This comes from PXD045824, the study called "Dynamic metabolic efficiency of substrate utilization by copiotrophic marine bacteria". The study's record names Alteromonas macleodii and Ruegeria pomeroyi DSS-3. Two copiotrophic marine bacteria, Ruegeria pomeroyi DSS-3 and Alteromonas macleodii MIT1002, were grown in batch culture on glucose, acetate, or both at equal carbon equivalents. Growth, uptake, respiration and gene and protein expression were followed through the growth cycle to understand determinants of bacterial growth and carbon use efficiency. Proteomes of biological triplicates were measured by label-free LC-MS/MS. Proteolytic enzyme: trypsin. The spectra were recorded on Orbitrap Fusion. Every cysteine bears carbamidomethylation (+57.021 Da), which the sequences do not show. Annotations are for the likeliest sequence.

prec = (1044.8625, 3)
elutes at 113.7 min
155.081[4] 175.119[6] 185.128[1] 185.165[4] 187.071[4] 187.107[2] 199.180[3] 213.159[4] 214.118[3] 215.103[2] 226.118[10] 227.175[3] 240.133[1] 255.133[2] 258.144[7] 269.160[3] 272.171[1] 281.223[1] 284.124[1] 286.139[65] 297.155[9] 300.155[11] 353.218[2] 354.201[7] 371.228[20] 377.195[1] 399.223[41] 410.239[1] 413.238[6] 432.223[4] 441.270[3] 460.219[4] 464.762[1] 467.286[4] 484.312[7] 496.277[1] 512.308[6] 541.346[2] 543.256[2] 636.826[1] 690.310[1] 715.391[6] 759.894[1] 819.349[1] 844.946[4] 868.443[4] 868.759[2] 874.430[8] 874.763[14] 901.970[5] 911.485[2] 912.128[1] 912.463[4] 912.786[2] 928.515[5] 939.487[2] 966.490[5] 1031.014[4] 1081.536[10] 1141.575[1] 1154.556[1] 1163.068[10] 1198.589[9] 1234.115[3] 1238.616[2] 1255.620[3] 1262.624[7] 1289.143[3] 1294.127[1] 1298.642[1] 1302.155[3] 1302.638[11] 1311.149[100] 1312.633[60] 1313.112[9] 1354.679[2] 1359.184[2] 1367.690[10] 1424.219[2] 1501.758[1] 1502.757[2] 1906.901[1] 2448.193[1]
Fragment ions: 175.12: y_1 +R | 377.20: y_3 +AM | 715.39: y_6 +PQL | 928.52: y_8 +GR | 464.76: y_8^2+ | 636.83: y_11^2+ +NTE | 759.89: y_13^2+ +FV | 844.95: y_15^2+ +GL | 901.97: y_16^2+ +N | 966.49: y_17^2+ +E | 1031.01: y_18^2+ +E | 1081.54: y_19^2+ +T | 1163.07: y_20^2+ +Y | 1198.59: y_21^2+ +A | 1234.12: y_22^2+ +A | 1262.62: y_23^2+ +G | 1311.15: y_24^2+ +P | 1367.69: y_25^2+ +L | 1424.22: y_26^2+ +I | 187.07: b_2 +AD | 286.14: b_3 +V | 399.22: b_4 +I | 512.31: b_5 +L | 911.49: y_8-NH3 | 1141.58: y_10-NH3 | 1255.62: y_11-NH3 | 1354.68: y_12-NH3 | 1501.76: y_13-NH3 | 1154.56: y_20-NH3^2+ | 1302.64: y_24-NH3^2+ | 1312.63: b_13-H2O | 258.14: a_3 | 371.23: a_4 | 484.31: a_5 | 155.08: internal PG | 185.13: internal LA | 185.17: internal VI-CO | 187.11: internal DV-CO | 199.18: internal IL-CO | 213.16: internal VI | 214.12: internal VN | 215.10: internal DV | 226.12: internal PQ | 227.18: internal IL | 297.16: internal PGAA | 410.24: internal PQLA | 432.22: internal NGLF | 441.27: internal DVIL | 460.22: internal PGAAY | 1502.76: y_13-NH3 isotope
Proposed peptides:
* ADVILPGAAYTEENGLFVNTEGRPQLAMR	0.99
PTMs: none; Formula: C137H218N38O44S; Matched intensity: 82%; Source protein: NADH-quinone oxidoreductase (nuoG, Q5LPS5); Location: 539-567; Order not fixed by the main ion series: A1-D2, G15-L16, F17-V18, N19-E21, G22-R23, P24-L26, A27-M28